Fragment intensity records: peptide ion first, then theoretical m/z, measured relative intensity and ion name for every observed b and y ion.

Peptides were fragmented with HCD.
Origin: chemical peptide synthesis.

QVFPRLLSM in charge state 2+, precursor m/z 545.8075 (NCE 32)
150.058/26 y1
228.134/12 b2
237.090/24 y2
358.710/2 y6(2+)
619.360/8 y5
716.412/71 y6
854.525/3 b7
863.481/100 y7
941.557/3 b8
962.549/8 y8

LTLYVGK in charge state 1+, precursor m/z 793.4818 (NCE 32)
147.113/11 y1
204.134/57 y2
215.139/27 b2
303.203/100 y3
328.223/31 b3
466.266/60 y4
491.286/46 b4
579.350/19 y5
680.398/16 y6